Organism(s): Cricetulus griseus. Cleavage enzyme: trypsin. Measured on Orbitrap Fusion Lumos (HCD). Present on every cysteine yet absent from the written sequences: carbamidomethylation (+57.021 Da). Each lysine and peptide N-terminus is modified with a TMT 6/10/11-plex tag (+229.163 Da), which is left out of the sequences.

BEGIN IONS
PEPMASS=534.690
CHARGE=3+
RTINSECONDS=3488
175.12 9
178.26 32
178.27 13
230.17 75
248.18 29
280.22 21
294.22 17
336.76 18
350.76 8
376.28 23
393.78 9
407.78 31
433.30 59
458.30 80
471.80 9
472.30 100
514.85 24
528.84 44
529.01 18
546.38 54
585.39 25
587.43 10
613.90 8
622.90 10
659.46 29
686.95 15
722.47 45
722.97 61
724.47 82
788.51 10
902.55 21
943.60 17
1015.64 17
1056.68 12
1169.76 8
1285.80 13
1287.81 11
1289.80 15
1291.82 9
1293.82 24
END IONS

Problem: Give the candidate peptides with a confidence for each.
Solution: KLNELLGK
Assignment confidence: 99%

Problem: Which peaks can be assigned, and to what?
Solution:
472.30 b4^2
230.17 tag ion
433.30 y2
546.38 y3
528.84 b5^2
407.78 b3^2
659.46 y4
585.39 b6^2
376.28 y1
902.55 y6
529.01 prec-NH3^3
294.22 b1^2
1015.64 y7
943.60 b4
1056.68 b5
587.43 b1
788.51 y5
350.76 b2^2
613.90 b7^2
1169.76 b6

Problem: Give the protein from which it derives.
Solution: Small integral membrane protein 12 (Smim12, A0A9J7FEC7), residues 106 to 113.